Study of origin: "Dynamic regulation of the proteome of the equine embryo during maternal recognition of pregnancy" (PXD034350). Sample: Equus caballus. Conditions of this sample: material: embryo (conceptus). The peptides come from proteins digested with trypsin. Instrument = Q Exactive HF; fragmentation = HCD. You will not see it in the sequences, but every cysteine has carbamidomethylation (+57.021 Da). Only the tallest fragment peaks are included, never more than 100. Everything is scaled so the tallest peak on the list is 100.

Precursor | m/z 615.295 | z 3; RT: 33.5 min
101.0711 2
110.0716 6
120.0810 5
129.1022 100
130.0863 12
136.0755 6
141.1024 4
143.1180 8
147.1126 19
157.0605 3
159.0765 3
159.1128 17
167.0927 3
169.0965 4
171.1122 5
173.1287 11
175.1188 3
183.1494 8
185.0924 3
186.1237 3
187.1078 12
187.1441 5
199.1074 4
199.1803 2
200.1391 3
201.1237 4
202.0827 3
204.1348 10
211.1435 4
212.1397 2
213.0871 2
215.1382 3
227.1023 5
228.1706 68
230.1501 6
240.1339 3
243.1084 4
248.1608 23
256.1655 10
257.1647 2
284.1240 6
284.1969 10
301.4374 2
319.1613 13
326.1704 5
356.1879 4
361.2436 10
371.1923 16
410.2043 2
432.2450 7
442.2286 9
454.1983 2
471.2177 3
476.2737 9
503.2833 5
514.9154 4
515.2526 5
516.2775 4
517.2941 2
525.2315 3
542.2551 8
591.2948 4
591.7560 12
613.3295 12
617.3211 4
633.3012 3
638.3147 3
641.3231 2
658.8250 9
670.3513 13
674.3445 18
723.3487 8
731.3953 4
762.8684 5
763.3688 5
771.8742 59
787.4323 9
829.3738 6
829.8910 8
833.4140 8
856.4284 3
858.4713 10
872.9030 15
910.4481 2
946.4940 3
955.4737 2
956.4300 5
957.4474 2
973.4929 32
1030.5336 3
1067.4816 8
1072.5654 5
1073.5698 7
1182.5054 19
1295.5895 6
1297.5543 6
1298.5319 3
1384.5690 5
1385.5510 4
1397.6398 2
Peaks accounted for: 129.1022: y1-H2O; 130.0863: y1-NH3; 136.0755: imm Y; 147.1126: y1; 159.1128: a2; 169.0965: b2-H2O; 187.1078: b2; 230.1501: y2-H2O; 248.1608: y2; 284.1240: b3-H2O; 361.2436: y3; 476.2737: y4; 514.9154: y13(3+); 515.2526: y13(3+) isotope; 591.2948: y5; 633.3012: PESYR internal; 658.8250: y11(2+); 723.3487: y12(2+); 762.8684: y13-H2O(2+); 763.3688: y13-NH3(2+); 771.8742: y13(2+); 872.9030: y15(2+); 910.4481: y8
Peptide: VSDPESYRGYVDDLTK, secure, 99%
Calculated monoisotopic mass: 1842.8636 Da
Intensity explained: 40%
Backbone bonds with an ion: 11 of 15
Order not shown by the fragments: S6-R8, G9-V11